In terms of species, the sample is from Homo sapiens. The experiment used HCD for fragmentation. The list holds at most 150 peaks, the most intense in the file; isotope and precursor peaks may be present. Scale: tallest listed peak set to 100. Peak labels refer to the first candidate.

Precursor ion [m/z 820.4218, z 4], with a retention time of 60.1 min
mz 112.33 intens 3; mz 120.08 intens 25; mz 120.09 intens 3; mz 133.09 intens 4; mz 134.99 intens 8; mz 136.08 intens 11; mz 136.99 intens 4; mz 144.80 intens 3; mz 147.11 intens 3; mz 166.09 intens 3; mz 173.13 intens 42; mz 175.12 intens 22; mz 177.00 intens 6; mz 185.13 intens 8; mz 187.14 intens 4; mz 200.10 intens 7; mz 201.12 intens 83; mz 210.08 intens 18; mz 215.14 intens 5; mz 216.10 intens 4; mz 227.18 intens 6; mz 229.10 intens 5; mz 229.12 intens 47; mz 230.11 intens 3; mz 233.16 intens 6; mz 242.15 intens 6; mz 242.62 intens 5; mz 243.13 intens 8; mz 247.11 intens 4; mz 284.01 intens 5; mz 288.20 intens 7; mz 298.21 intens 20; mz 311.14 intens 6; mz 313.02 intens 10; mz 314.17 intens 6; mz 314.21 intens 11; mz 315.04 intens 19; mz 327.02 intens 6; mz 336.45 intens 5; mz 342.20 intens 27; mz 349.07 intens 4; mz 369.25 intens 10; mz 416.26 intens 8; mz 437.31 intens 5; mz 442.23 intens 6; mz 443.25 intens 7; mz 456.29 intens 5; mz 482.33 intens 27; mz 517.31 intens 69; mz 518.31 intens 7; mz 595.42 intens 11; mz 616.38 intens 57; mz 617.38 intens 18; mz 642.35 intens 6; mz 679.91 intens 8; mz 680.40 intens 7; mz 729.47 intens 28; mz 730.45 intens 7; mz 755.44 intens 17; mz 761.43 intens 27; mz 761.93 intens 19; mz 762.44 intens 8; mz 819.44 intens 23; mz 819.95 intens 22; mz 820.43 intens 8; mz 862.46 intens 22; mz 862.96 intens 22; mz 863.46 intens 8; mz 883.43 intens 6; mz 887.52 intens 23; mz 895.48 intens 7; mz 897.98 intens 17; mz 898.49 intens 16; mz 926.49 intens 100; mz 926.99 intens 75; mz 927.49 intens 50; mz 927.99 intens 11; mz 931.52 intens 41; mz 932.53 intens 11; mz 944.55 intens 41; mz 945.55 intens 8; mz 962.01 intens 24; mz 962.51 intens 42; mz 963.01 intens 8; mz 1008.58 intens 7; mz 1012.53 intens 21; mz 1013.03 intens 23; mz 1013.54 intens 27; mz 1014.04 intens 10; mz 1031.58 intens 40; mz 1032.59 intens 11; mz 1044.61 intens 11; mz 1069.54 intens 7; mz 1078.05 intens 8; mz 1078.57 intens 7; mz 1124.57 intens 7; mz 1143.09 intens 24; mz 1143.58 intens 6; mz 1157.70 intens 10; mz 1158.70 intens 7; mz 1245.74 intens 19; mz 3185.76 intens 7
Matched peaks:
175.12: y1
288.20: y2
456.29: y4
761.43: y13^2
862.46: y15^2
897.98: y16^2
926.49: y17^2
962.01: y18^2
1012.53: y19^2
1078.05: y20^2
229.12: b2
342.20: b3
1069.54: y20-NH3^2
201.12: a2
314.21: a3
200.10: internal AGA
216.10: internal GAS
230.11: internal TAG
120.08: immonium F
136.08: immonium Y
761.93: y13^2 M+1
762.44: y13^2 M+2
862.96: y15^2 M+1
863.46: y15^2 M+2
898.49: y16^2 M+1
926.99: y17^2 M+1
927.49: y17^2 M+2
927.99: y17^2 M+3
962.51: y18^2 M+1
963.01: y18^2 M+2
1013.03: y19^2 M+1
1013.54: y19^2 M+2
1014.04: y19^2 M+3
Possible identities: {"DILFYTLQEMTAGASDYFSLVSVNRPALR picked at isotope +1": "90%"}
Modifications: none; Matched intensity: 48%; Cleavages seen: 12 of 28; Protein: Cadherin-related family member 5 (CDHR5, Q9HBB8); Residues: 158-186; Order taken from the database: D1-I2, F4-E9, S15-D16, Y17-R25, P26-A27